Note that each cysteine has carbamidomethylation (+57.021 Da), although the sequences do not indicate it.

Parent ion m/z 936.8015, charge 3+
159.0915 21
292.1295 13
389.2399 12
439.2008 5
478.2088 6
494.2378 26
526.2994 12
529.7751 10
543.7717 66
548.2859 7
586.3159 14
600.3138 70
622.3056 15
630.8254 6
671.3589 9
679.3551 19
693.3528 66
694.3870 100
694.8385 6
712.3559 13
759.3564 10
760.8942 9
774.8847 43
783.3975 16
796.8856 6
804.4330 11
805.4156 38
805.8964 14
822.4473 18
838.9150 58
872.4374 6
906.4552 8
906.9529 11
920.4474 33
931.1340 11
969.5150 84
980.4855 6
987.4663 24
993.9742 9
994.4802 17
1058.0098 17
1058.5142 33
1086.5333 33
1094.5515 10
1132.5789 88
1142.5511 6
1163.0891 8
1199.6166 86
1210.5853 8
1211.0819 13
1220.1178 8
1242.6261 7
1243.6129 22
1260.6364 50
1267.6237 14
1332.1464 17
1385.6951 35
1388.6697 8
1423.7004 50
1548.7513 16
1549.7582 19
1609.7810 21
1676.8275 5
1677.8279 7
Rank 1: AAEVNHHLDVLWYQYFQPAHLEK
How sure: 0.99
Share of listed intensity explained: 86%
Bonds covered: 13 of 22
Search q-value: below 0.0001
Source protein: Superoxide dismutase [Ni] (sodN, A0A0D8FWJ3)
Organism: Ferrimicrobium acidiphilum
Measured neutral mass: 2807.383 Da
Order not shown by the fragments: A1-H7, P18-A19, L21-K23
Fragment annotation:
159.0915 21 Imm-W
292.1295 13 internal-YQ
389.2399 12 y3
439.2008 5 internal-QYF
478.2088 6 internal-WYQ
494.2378 26 b9++
526.2994 12 y4
529.7751 10 n/a
543.7717 66 b10++
548.2859 7 internal-PAHLE
586.3159 14 n/a
600.3138 70 b11++
622.3056 15 n/a
630.8254 6 y10++
671.3589 9 n/a
679.3551 19 n/a
693.3528 66 b12++
694.3870 100 y6
694.8385 6 n/a
712.3559 13 y11++
759.3564 10 b7
760.8942 9 n/a
774.8847 43 b13++
783.3975 16 n/a
796.8856 6 y12-NH3++
804.4330 11 y7-H2O
805.4156 38 y7-NH3
805.8964 14 n/a
822.4473 18 y7
838.9150 58 b14++
872.4374 6 b8
906.4552 8 n/a
906.9529 11 n/a
920.4474 33 b15++
931.1340 11 prec-NH3+++
969.5150 84 y8
980.4855 6 n/a
987.4663 24 b9
993.9742 9 b16++
994.4802 17 b16++ 13C
1058.0098 17 b17++
1058.5142 33 b17++ 13C
1086.5333 33 b10
1094.5515 10 n/a
1132.5789 88 y9
1142.5511 6 n/a
1163.0891 8 n/a
1199.6166 86 b11
1210.5853 8 b20++
1211.0819 13 y19-NH3++
1220.1178 8 n/a
1242.6261 7 y10-H2O
1243.6129 22 y10-NH3
1260.6364 50 y10
1267.6237 14 n/a
1332.1464 17 n/a
1385.6951 35 b12
1388.6697 8 n/a
1423.7004 50 y11
1548.7513 16 b13
1549.7582 19 b13 13C
1609.7810 21 y12
1676.8275 5 b14
1677.8279 7 b14 13C

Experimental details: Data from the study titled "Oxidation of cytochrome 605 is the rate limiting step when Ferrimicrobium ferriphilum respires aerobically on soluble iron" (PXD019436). The sample was obtained from Ferrimicrobium acidiphilum DSM 19497. The sample: strain: DSM 19497; material: cells. Protein cleavage by trypsin. Fragmentation was carried out by HCD, with Orbitrap Fusion as the instrument.